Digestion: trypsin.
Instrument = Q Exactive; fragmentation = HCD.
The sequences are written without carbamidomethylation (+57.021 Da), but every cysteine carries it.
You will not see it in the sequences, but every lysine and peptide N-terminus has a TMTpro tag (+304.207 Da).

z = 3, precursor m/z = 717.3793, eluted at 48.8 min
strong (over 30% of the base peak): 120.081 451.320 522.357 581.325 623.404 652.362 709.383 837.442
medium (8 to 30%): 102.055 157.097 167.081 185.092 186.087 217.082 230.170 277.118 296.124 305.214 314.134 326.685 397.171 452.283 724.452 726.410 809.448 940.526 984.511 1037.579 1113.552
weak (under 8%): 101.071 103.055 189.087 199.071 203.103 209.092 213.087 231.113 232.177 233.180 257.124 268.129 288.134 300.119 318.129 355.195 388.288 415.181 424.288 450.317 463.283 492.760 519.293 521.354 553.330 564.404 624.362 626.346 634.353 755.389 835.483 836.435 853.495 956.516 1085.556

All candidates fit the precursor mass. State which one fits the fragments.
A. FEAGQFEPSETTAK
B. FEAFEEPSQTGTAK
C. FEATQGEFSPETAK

Answer: A, FEAGQFEPSETTAK.

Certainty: 99%
Peak labels: y1 at 451.32; y2 at 522.36; y3 at 623.40; y4 at 724.45; y5 at 853.50; y6 at 940.53; y7 at 1037.58; y7^2 at 519.29; b1 at 452.28; b2 at 581.33; b3 at 652.36; b4 at 709.38; b5 at 837.44; b6 at 984.51; b7 at 1113.55; y5-18 at 835.48; b3-18 at 634.35; a1 at 424.29; a2 at 553.33; a3 at 624.36; a5 at 809.45; a6 at 956.52; a7 at 1085.56; int PS-28 at 157.10; int PS-18 at 167.08; int PS at 185.09; int GQ at 186.09; int SE-28 at 189.09; int SE-18 at 199.07; int TT at 203.10; int SE at 217.08; int AGQ at 257.12; int FE at 277.12; int EPS-18 at 296.12; int SET-18 at 300.12; int EPS at 314.13; int SET at 318.13; int PSET at 415.18; Q immonium at 101.07; E immonium at 102.06; F immonium at 120.08; whole tag at 305.21